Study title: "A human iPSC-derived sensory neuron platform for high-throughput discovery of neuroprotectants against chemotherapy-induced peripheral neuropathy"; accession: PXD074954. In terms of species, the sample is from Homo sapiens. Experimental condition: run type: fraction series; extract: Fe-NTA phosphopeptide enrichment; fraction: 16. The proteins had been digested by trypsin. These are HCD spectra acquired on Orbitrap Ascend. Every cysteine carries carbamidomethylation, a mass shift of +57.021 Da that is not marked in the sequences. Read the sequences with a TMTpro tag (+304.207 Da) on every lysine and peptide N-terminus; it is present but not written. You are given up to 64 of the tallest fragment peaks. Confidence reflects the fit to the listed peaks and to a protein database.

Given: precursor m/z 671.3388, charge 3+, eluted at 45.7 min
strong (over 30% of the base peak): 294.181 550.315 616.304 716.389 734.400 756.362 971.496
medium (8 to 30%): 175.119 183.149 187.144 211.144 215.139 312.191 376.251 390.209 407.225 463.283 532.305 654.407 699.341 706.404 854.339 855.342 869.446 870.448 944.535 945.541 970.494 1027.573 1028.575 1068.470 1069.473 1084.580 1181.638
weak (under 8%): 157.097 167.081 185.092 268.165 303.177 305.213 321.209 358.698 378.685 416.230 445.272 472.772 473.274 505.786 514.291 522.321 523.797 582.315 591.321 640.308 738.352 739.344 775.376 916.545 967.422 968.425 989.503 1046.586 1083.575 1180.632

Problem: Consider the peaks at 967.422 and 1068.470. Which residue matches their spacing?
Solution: Gap of 101.048 observed, consistent with residue mass 101.048 for threonine (T).

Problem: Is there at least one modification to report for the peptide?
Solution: Yes. To report: phosphorylation on T11.

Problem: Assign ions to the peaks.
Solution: y1+ +R = 175.119; y2+ +Q = 303.177; y3+ +S = 390.209; y5+ +PE = 616.304; y7+ +GT[+79.9663] = 854.339; y8+ +I = 967.422; y9+ +T = 1068.470; b1+ +A = 376.251; b2+ +S = 463.283; b3+ +S = 550.315; b5+ +PS = 734.400; b7+ +PL = 944.535; y6-H3PO4+ = 699.341; y7-H3PO4+ = 756.362; y7-H3PO4++ = 378.685; y8-H3PO4+ = 869.446; y9-H3PO4+ = 970.494; y10-H3PO4+ = 1083.575; y11-H3PO4+ = 1180.632; b2-H2O+ = 445.272; b3-H2O+ = 532.305; b5-H2O+ = 716.389; b8-H2O+ = 1027.573; a3+ = 522.321; a5+ = 706.404; a7+ = 916.545; int. SP-CO = 157.097; int. SP-H2O = 167.081; int. PL-CO = 183.149; int. SP = 185.092; int. LT-CO = 187.144; int. PL = 211.144; int. LT = 215.139; int. PLT-H2O = 294.181; int. PLT = 312.191; tag ion = 305.213; y7+ isotope = 855.342; b7+ isotope = 945.541; y8+ isotope = 968.425

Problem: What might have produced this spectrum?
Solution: ASSPSPLTIGT[+79.9663]PESQR
How sure: secure

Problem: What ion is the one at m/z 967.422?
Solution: The peak at m/z 967.422 comes from y8+, that is, the last 8 residues (IGTPESQR), charge 1+.